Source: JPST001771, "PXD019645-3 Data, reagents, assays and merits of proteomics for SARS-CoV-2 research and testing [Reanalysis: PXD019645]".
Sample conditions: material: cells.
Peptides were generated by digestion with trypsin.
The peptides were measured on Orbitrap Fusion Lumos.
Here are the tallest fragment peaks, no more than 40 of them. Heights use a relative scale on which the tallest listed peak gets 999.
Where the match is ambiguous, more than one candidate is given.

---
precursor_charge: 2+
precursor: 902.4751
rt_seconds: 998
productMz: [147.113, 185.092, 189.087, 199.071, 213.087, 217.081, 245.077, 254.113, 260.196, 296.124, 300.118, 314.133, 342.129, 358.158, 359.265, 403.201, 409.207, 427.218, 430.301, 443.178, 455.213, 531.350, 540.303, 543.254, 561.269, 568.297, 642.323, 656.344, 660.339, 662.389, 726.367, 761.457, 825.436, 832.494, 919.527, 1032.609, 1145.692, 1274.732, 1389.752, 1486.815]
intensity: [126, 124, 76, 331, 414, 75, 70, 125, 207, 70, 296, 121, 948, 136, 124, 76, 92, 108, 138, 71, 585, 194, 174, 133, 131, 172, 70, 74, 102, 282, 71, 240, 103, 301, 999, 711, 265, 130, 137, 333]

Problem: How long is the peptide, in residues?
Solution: It contains 17 residues.

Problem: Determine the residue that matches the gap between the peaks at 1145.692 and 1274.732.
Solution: The spacing comes out at 129.040. That corresponds to glutamate (E), residue mass 129.043.

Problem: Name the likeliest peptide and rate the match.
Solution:
  DTTPDELLSAVMTAVLK, probability 99%

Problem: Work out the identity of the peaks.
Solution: {"919.527": "y9", "342.129": "internal-PDE", "1032.609": "y10", "455.213": "internal-PDEL", "213.087": "internal-PD", "1486.815": "y14", "199.071": "b2-18", "832.494": "y8", "300.118": "b3-18", "662.389": "y6", "1145.692": "y11", "761.457": "y7", "260.196": "y2", "531.350": "y5", "568.297": "internal-PDELL", "430.301": "y4", "1389.752": "y13", "358.158": "internal-DEL", "1274.732": "y12", "147.113": "y1", "185.092": "internal-PD-28", "359.265": "y3", "314.133": "internal-TPD", "189.087": "a2", "403.201": "internal-AVMT", "217.081": "b2", "443.178": "internal-TPDE", "245.077": "internal-DE", "296.124": "internal-TPD-18"}